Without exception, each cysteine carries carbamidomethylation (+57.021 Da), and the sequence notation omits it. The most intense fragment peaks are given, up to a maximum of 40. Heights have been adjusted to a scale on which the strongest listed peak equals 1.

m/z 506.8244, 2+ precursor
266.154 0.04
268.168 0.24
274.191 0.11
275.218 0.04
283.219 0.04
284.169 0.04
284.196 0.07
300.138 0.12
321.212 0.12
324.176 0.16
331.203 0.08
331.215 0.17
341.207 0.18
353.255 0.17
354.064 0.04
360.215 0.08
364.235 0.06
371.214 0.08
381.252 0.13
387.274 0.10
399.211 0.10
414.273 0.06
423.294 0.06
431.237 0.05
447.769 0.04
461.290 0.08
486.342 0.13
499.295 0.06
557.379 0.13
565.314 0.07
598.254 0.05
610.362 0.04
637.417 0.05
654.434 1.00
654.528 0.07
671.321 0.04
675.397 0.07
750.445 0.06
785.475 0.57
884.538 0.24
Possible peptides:
1. KVMPAVIVR [99%]
Modifications: none
Elemental formula: C46H85N13O10S
Theoretical neutral mass: 1011.6263 Da
Share of listed intensity explained: 64%
Bond coverage: 7 of 8
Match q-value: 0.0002
Precursor neutral mass: 1011.634 Da
Order not fixed by the main ion series: V8-R9
Peak identities:
268.168  int. PAV
274.191  y2+
300.138  int. MPA
331.215  a3+
341.207  b3-H2O+
381.252  int. PAVI
387.274  y3+
399.211  int. VMPA
486.342  y4+
557.379  y5+
654.434  y6+
785.475  y7+
884.538  y8+

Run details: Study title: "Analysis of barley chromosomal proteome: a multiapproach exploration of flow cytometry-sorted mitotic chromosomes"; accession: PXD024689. Species: Hordeum vulgare. Digestion was done with trypsin. Acquisition was done on maXis.